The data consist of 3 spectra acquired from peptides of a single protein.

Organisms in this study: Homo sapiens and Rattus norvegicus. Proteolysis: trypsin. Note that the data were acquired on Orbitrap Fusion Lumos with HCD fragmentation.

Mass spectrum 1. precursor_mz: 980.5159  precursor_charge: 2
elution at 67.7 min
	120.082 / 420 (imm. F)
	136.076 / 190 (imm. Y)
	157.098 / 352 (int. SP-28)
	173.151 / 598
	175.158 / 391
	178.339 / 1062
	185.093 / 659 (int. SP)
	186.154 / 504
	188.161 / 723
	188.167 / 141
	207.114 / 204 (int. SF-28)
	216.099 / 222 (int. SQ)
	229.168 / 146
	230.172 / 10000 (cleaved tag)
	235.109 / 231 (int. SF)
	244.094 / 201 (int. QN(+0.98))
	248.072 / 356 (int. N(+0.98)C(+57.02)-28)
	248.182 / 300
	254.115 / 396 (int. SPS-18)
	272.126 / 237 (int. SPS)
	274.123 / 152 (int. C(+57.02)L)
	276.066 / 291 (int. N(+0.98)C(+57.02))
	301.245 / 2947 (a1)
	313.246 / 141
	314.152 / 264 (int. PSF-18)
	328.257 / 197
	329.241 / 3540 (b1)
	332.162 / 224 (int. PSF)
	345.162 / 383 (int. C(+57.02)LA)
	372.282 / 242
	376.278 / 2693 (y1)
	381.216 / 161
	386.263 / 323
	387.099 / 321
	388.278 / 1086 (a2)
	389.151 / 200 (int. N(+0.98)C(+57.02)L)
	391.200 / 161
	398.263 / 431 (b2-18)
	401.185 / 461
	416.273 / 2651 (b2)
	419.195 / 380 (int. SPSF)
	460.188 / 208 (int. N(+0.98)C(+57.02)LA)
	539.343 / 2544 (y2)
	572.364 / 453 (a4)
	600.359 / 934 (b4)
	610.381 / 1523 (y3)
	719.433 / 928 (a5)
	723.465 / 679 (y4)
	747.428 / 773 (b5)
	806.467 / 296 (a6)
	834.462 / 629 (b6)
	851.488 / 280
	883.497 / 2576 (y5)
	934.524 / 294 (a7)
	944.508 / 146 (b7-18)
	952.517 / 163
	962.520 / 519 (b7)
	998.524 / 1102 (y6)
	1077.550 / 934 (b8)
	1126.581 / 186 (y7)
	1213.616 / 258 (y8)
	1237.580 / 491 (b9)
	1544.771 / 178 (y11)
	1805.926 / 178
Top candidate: (+229.16)-VSPSFSQN(+0.98)C(+57.02)LAYK(+229.16) 99%

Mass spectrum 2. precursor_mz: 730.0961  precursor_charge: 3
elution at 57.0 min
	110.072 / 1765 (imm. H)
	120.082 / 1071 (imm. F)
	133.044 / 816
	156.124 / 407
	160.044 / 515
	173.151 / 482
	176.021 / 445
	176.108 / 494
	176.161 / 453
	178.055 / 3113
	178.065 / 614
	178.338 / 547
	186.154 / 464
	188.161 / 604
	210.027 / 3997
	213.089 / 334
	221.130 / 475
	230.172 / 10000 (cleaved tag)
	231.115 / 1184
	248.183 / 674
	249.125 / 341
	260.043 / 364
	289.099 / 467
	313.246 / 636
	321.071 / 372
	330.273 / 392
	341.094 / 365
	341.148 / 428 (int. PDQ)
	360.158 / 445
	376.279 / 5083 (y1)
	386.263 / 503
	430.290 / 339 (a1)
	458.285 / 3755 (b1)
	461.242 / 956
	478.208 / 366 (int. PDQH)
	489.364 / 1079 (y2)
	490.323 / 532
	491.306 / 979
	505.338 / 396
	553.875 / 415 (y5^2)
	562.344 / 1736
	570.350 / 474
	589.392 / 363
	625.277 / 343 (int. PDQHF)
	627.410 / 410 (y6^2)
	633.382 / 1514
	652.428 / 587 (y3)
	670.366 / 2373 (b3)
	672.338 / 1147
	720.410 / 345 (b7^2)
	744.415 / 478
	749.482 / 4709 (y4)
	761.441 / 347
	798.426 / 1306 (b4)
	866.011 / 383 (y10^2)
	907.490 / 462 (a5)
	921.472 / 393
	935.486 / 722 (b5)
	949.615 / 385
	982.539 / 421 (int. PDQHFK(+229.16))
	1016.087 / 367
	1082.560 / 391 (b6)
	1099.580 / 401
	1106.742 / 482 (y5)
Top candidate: (+229.16)-K(+100.02)PDQHFK(+229.16)PYLK(+229.16) 90%

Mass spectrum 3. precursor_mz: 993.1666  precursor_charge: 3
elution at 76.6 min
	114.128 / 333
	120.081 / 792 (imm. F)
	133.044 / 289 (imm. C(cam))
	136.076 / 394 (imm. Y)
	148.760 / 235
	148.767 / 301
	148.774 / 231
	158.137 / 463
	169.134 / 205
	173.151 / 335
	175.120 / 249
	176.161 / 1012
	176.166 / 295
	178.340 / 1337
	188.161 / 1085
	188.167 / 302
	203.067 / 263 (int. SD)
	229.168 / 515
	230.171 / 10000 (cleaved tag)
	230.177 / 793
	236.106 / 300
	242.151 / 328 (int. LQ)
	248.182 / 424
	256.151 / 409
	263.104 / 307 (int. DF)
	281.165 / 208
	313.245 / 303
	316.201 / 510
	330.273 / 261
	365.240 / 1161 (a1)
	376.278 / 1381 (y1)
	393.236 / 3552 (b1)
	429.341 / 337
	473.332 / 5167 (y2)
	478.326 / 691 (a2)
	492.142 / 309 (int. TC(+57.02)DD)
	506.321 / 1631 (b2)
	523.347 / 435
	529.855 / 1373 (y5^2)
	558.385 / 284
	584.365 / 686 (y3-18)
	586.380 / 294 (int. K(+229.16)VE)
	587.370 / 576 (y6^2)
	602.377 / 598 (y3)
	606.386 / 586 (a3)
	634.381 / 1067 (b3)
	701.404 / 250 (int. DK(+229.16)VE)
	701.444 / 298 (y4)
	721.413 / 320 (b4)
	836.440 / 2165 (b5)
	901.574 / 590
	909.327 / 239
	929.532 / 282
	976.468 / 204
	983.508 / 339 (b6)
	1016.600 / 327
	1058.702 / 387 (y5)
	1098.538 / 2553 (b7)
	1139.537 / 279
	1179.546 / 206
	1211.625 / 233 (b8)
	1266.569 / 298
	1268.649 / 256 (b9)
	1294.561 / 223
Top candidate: (+229.16)-YLQSDFDLGC(+57.02)TC(+57.02)DDK(+229.16)VEPK(+229.16) 99%

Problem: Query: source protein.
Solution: Autotaxin (ENPP2, Q13822, Homo sapiens).

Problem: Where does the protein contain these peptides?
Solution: KPDQHFKPYLK (416-426), YLQSDFDLGCTCDDKVEPK (558-576), VSPSFSQNCLAYK (659-671).

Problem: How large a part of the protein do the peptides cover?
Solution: The covered part amounts to 43 of 863 residues (5%).